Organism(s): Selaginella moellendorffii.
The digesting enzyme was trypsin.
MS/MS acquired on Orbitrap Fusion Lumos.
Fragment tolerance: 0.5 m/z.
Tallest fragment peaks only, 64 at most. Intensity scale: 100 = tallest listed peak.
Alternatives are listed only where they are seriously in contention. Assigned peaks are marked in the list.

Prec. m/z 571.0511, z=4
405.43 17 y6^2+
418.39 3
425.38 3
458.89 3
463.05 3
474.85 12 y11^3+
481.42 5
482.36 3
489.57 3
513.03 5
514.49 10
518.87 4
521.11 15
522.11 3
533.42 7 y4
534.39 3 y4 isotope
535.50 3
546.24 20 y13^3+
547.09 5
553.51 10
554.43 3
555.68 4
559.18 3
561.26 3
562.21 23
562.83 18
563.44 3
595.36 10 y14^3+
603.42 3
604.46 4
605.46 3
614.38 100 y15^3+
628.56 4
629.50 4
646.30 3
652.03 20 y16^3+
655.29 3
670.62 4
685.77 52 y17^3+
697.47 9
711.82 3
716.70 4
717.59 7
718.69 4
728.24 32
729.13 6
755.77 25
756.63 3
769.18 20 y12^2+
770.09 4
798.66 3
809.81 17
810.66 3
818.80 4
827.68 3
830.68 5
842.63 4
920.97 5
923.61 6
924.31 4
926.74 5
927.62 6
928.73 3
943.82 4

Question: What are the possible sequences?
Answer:
- QVTLGFVDLLRDDYIDKDR, 0.99